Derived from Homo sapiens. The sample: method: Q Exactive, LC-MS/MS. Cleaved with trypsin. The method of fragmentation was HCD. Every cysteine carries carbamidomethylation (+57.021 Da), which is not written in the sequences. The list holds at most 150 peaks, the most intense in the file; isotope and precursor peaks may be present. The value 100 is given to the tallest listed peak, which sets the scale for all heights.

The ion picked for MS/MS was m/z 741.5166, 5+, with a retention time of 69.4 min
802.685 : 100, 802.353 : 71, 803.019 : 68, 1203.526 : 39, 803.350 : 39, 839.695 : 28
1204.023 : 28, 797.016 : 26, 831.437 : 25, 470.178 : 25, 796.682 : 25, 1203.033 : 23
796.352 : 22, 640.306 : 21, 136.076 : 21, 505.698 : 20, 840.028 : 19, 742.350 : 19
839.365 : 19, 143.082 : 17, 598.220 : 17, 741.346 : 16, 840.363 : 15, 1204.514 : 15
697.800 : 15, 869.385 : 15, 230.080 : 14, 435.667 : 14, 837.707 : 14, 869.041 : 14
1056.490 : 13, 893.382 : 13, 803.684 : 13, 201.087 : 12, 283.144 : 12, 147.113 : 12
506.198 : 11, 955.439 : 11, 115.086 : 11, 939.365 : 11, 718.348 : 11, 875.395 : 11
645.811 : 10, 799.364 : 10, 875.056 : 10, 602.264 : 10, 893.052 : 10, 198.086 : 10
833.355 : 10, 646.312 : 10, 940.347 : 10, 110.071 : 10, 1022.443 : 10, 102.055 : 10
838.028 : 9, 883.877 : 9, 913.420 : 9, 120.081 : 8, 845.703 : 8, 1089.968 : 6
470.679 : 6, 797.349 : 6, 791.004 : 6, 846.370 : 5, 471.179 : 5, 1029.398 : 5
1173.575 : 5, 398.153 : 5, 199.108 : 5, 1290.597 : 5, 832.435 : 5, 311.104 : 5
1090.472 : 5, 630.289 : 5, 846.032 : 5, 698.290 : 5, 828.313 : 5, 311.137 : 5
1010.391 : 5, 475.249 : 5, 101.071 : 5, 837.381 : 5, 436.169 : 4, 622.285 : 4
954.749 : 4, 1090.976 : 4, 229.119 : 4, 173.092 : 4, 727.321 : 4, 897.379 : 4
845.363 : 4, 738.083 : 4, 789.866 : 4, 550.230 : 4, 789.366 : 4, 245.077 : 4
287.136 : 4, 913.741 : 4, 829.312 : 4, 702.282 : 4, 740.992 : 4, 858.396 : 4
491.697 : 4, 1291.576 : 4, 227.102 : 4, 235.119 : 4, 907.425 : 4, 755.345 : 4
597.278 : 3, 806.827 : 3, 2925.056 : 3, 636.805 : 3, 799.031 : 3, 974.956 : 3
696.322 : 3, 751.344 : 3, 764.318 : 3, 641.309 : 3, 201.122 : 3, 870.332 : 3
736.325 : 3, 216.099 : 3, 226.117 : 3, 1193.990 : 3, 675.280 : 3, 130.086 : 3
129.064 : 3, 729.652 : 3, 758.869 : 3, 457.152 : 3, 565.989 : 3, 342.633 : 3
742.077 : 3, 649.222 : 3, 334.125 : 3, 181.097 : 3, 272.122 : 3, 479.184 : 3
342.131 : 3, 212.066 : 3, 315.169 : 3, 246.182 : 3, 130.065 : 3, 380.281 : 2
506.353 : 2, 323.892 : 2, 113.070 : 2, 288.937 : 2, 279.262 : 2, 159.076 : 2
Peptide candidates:
1) YM[+15.9949]GTESQGSAAAEPEDDSFHWTPHTSVEPGHSDK	0.90
Mods: oxidation on M2; Formula: C157H223N43O60S; Mass error: +0.7 ppm; Backbone bonds with an ion: 16 of 33; From protein: Transport and Golgi organization protein 1 homolog (MIA3, Q5JRA6); Protein's organism: Homo sapiens
Fragment assignments: 101.071 immonium Q, 102.055 immonium E, 110.071 immonium H, 120.081 immonium F, 130.086 y1-NH3, 136.076 immonium Y, 147.113 y1, 198.086 internal GSA-H2O, 216.099 internal GSA, 272.122 internal AAE, 287.136 internal GSAA, 311.104 b2, 457.152 internal PEDD, 597.278 y11++, 598.220 b5, 622.285 y6-H2O, 636.805 y12-H2O++, 640.306 y6, 641.309 y6 isotope, 645.811 y12++, 646.312 y12++ isotope, 696.322 y13++, 751.344 y7-H2O, 789.366 y14++, 789.866 y14++ isotope, 802.353 y21+++, 802.685 y21+++ isotope, 803.019 y21+++ 2nd isotope, 803.350 y21+++ 3rd isotope, 845.363 y22+++, 845.703 y22+++ isotope, 846.032 y22+++ 2nd isotope, 846.370 y22+++ 3rd isotope, 869.041 y23+++, 870.332 b8, 939.365 b9-H2O, 940.347 b9-NH3, 955.439 y9, 974.956 y17++, 1010.391 b10-H2O, 1056.490 y10, 1089.968 y19++, 1090.472 y19++ isotope, 1090.976 y19++ 2nd isotope, 1203.033 y21++, 1203.526 y21++ isotope, 1204.023 y21++ 2nd isotope, 1290.597 y12